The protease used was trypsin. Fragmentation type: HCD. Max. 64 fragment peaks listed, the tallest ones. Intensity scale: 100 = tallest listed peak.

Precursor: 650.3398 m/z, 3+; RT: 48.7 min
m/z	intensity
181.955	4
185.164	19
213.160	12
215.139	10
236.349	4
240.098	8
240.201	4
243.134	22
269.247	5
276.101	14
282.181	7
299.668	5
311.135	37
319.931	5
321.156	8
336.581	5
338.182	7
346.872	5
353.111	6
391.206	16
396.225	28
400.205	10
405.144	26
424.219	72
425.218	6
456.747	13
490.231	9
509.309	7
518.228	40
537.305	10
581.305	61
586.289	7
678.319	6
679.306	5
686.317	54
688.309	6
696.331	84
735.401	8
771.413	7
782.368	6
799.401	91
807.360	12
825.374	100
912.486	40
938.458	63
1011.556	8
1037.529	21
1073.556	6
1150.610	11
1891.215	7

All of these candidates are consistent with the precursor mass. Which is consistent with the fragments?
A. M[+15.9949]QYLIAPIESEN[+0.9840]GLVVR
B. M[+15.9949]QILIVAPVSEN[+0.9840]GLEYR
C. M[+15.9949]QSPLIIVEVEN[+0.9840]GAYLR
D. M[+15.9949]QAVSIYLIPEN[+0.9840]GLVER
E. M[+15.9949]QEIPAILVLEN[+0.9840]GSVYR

It is E, M[+15.9949]QEIPAILVLEN[+0.9840]GSVYR. Ion types: b and y; matched: 1 for A, 2 for B, 1 for C, 1 for D and 14 for E.

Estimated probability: 99%
Identified fragments: {"int. LV-CO": 185.164, "int. LV": 213.160, "int. EI-CO": 215.139, "int. EI": 243.134, "b2": 276.101, "int. IPA": 282.181, "y2-NH3": 321.156, "y2": 338.182, "b3": 405.144, "a4": 490.231, "b4": 518.228, "y5": 581.305, "y6-H2O": 678.319, "y6-NH3": 679.306, "b6": 686.317, "y6": 696.331, "b7-CH4SO": 735.401, "a7": 771.413, "b7-NH3": 782.368, "b7": 799.401, "y7-H2O": 807.360, "y7": 825.374, "b8": 912.486, "y8": 938.458, "b9": 1011.556, "y9": 1037.529, "y10": 1150.610}